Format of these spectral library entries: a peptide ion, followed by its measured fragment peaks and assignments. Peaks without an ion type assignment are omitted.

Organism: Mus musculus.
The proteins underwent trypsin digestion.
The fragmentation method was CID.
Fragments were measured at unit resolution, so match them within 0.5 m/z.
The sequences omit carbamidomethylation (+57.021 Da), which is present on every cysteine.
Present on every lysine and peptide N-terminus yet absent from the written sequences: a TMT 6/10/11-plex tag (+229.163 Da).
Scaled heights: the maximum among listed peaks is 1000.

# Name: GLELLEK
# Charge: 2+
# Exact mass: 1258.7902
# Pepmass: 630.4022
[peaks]
287.18 -> 118 "b1", 372.25 -> 208 "a2", 376.28 -> 817 "y1",
377.10 -> 52 "y1+i", 400.30 -> 354 "b2", 501.30 -> 125 "a3",
505.30 -> 473 "y2", 506.28 -> 54 "y2+i", 529.24 -> 1000 "b3",
530.40 -> 37 "b3+i", 618.38 -> 623 "y3", 619.35 -> 76 "y3+i",
621.43 -> 531 "precursor-H2O^2", 642.24 -> 489 "b4", 643.30 -> 35 "b4+i",
731.35 -> 830 "y4", 732.35 -> 82 "y4+i", 755.36 -> 475 "b5",
756.27 -> 58 "b5+i", 842.39 -> 109 "y5-H2O", 860.50 -> 449 "y5",
884.44 -> 853 "b6", 973.50 -> 122 "y6"
Posterior probability: 0.98

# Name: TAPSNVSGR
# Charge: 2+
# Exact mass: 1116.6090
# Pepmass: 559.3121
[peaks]
175.03 -> 43 "y1", 331.16 -> 173 "b1", 384.08 -> 41 "b2-H2O",
402.16 -> 283 "b2", 403.11 -> 32 "b2+i", 418.16 -> 24 "y4",
515.10 -> 37 "y5-NH3", 550.27 -> 1000 "precursor-H2O^2", 586.11 -> 35 "b4",
700.18 -> 196 "b5", 701.16 -> 30 "b5+i", 716.12 -> 475 "y7",
717.14 -> 64 "y7+i", 771.31 -> 47 "a6", 787.13 -> 302 "y8",
788.08 -> 52 "y8+i", 799.15 -> 231 "b6", 800.18 -> 50 "b6+i",
886.14 -> 134 "b7", 925.20 -> 43 "b8-H2O", 943.30 -> 104 "b8"
Posterior probability: 0.99

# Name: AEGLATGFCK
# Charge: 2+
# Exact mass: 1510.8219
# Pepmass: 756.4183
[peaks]
301.16 -> 170 "b1", 376.19 -> 210 "y1", 402.14 -> 95 "a2",
430.17 -> 375 "b2", 487.18 -> 200 "b3", 536.05 -> 266 "y2",
572.12 -> 213 "a4", 600.07 -> 458 "b4", 600.95 -> 101 "b4+i",
671.25 -> 570 "b5", 682.95 -> 153 "y3", 739.94 -> 737 "y4",
747.32 -> 1000 "precursor-H2O^2", 772.20 -> 287 "b6", 841.31 -> 753 "y5",
912.19 -> 497 "y6", 913.14 -> 89 "y6+i", 976.20 -> 162 "b8",
1025.30 -> 145 "y7", 1082.39 -> 636 "y8", 1136.32 -> 118 "b9",
1211.32 -> 280 "y9"
Posterior probability: 0.99

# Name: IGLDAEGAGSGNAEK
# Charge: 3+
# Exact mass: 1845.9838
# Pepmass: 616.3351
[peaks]
376.21 -> 494 "y1", 377.19 -> 69 "y1+i", 446.30 -> 150 "y7^2",
478.84 -> 199 "b8^2", 505.13 -> 708 "y2", 506.15 -> 238 "y2+i",
507.33 -> 299 "b9^2", 510.28 -> 63 "y9^2", 550.87 -> 421 "b10^2",
576.20 -> 242 "y3", 577.18 -> 85 "y3+i", 636.54 -> 204 "b12^2",
671.58 -> 1000 "b13^2", 690.18 -> 100 "y4", 736.23 -> 251 "b14^2",
747.33 -> 170 "y5", 956.26 -> 171 "b8", 957.29 -> 55 "b8+i"
Posterior probability: 0.99